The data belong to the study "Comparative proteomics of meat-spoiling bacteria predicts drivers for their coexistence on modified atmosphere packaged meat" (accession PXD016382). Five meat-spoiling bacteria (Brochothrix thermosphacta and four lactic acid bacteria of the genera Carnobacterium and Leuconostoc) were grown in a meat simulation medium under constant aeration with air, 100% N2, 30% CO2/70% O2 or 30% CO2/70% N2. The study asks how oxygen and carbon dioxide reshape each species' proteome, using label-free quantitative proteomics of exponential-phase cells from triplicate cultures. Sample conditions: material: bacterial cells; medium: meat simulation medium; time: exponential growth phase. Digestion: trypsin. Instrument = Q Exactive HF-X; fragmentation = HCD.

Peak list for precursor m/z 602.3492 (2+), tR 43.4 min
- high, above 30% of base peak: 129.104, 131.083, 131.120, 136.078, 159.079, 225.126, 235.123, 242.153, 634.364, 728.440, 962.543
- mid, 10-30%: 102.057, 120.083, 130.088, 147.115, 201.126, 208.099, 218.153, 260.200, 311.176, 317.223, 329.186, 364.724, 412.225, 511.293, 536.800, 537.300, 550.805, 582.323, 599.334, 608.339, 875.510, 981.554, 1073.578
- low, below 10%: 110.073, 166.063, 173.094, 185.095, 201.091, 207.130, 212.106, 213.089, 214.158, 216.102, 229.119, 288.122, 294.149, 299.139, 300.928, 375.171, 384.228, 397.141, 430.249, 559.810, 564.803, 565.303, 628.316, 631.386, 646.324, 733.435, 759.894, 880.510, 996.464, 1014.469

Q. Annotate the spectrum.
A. {"728.440": "y7+", "962.543": "y9+", "242.153": "b2+", "225.126": "b2-NH3+", "129.104": "y1-H2O+", "147.115": "y1+", "311.176": "b3-H2O+", "329.186": "b3+", "875.510": "y8+", "412.225": "internal-PSNI", "364.724": "y7++", "201.126": "y2-NH3+", "120.083": "F immonium", "130.088": "y1-NH3+", "537.300": "y10-H2O++ isotope", "536.800": "y10-H2O++", "511.293": "internal-PSNIV", "317.223": "y3+", "218.153": "y2+", "1073.578": "y10-NH3+", "299.139": "internal-PSN", "631.386": "y6+", "214.158": "a2+", "185.095": "internal-PS", "216.102": "internal-QS"}

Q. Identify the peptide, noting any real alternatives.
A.
1) LQSFPSNIVAK (99%)
Probably mixed in: SAETSDPHTFVPNYLK (3+, m/z 602.64): b2+ 159.079, y2+ 260.200, b3+ 288.122, y5+ 634.364, y6+ 733.435, y7+ 880.510, y8+ 981.554